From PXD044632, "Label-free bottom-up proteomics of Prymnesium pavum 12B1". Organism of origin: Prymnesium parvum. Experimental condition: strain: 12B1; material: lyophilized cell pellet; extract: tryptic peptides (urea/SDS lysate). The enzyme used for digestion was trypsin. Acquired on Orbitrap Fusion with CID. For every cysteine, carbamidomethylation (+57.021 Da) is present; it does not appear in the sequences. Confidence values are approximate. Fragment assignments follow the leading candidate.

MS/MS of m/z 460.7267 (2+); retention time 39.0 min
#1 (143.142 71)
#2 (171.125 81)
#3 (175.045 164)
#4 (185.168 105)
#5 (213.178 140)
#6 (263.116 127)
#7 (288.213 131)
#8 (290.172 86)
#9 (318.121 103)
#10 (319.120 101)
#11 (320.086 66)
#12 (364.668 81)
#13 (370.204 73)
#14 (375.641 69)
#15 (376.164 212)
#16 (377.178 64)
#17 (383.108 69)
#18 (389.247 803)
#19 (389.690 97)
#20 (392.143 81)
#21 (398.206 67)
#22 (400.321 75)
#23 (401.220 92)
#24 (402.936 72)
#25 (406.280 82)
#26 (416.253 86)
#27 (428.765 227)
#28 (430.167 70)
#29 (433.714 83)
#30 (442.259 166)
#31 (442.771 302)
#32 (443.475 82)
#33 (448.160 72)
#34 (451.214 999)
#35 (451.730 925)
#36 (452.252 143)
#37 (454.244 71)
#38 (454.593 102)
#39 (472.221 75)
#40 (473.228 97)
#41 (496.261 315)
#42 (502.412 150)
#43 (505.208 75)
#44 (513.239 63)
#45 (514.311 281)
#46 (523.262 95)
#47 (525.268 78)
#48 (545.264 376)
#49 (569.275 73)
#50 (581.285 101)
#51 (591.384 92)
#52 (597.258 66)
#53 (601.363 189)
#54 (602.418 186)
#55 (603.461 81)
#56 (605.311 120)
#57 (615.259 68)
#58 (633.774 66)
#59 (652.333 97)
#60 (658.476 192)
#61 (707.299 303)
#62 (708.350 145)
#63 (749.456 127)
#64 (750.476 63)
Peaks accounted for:
mz,ion
451.730,parent-18^2
376.164,b3
288.213,y2
416.253,y3
505.208,b4
615.259,b5-18
Top candidate: M[Oxidation]DIEQLR - probable
Chemical formula: C37H65N11O14S; Share of listed intensity explained: 15%; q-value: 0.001; Precursor neutral mass: 919.439 Da; Order taken from the database: M1-I3, L6-R7